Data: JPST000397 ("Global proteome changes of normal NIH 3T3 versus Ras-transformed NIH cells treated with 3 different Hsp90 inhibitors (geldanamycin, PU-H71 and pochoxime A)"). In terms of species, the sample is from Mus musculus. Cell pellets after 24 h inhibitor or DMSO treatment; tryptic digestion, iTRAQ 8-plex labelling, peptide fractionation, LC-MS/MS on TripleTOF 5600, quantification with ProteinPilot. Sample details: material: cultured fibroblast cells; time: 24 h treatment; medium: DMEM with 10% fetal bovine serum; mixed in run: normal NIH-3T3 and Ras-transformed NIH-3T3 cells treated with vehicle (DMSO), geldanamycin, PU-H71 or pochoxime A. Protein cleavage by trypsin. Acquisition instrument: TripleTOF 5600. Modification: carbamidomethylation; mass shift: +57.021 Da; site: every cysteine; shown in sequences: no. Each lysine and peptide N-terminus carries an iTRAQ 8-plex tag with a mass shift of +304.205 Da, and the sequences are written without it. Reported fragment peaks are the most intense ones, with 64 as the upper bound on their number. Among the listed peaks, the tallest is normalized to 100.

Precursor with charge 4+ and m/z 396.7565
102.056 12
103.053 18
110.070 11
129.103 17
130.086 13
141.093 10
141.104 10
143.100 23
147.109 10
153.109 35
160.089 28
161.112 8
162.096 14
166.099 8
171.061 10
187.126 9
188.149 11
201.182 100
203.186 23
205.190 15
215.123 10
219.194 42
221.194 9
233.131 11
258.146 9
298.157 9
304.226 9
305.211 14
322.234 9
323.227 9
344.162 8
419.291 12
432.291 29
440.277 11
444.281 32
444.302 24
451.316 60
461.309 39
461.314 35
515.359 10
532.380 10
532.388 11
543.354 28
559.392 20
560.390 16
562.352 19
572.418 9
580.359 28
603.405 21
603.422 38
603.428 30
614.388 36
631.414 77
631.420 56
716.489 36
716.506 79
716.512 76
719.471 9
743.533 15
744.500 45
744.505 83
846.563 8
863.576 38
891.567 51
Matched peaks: 451.316 y1, 580.359 y2, 562.352 y7++, 461.314 b1, 560.390 b2, 631.420 b3, 744.505 b4, 891.567 b5, 543.354 b2-NH3, 614.388 b3-NH3, 532.388 a2, 603.422 a3, 716.506 a4, 863.576 a5, 102.056 imm E, 305.211 tag ion
Suggested sequence: RVAIFIEK
How sure: confident
Modified residues: only the fixed ones
Precursor error: -3.2 ppm
Share of listed intensity explained: 37%
Cleavages seen: 7 of 7
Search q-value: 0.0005